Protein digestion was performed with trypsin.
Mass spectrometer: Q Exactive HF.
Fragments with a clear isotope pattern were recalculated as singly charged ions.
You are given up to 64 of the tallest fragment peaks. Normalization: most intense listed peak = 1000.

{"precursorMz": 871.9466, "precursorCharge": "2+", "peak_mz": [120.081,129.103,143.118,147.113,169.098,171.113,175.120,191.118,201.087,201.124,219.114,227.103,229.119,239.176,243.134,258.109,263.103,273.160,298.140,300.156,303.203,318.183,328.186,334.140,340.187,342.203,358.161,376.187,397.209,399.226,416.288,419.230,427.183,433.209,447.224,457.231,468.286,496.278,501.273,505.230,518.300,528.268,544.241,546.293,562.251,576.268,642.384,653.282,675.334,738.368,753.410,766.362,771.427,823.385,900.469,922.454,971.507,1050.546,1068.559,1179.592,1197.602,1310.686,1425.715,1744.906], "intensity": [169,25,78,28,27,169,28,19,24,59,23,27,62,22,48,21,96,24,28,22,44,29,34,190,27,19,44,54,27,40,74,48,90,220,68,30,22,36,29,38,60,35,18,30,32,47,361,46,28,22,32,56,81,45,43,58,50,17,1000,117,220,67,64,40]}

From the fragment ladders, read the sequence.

The precursor is at m/z 871.9466, its charge is 2+, and its neutral mass is 1741.879 Da.

Series: y; read from: C-terminus; start: water plus a proton (19.018):
y1 147.113: +128.095 = K
y 303.203: +156.090 = possibly R, or G + V
y 416.288: +113.085 = L/I
y 642.384: +226.096 = possibly E + P
y 771.427: +129.043 = E
y 900.469: +129.042 = E
y 971.507: +71.038 = A
y 1068.559: +97.052 = P
y 1197.602: +129.043 = E
y 1310.686: +113.084 = L/I
y 1425.715: +115.029 = D
MH+ exceeds the last y ion by 317.17, corresponding to a gap, left open

Start at 1.007 (a proton) and follow the b series from the N-terminus:
b2 171.113: +170.106 = possibly A + V, or G + L/I
b3 318.183: +147.070 = F
b4 433.209: +115.026 = D
b5 546.293: +113.084 = L/I
b6 675.334: +129.041 = E

Putting the steps together: (170.106 Da)FDLEPAEE(226.096 Da)L(156.090 Da)K. This is not a full sequence. Mass does not tell L from I, so L stands for either.

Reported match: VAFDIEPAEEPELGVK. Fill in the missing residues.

VA weighs 170.106, for the gap of 170.106.
PE weighs 226.095, for the gap of 226.096.
GV weighs 156.090, for the gap of 156.090.
Total: 1741.877 Da calculated, 1741.879 Da from the precursor.

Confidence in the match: confident
Annotation:
imm(F)	120.081
y1-H2O	129.103
a2	143.118
y1	147.113
PA internal	169.098
b2	171.113
AF-CO internal	191.118
AE internal	201.087
DI-CO internal	201.124
AF internal	219.114
EP internal	227.103
DI internal	229.119
IE internal	243.134
FD internal	263.103
EPA internal	298.140
ELG internal	300.156
y3	303.203
b3	318.183
AFD internal	334.140
IEP internal	340.187
DIE internal	358.161
FDI internal	376.187
PELG internal	397.209
ELGV internal	399.226
y4	416.288
EPAE internal	427.183
b4	433.209
AFDI internal	447.224
PELGV internal	496.278
FDIE internal	505.230
a5	518.300
b5	546.293
y6	642.384
PAEEPE internal	653.282
b6	675.334
y7-H2O	753.410
y7	771.427
y8	900.469
y9	971.507
y10-H2O	1050.546
y10	1068.559
y11-H2O	1179.592
y11	1197.602
y12	1310.686
y13	1425.715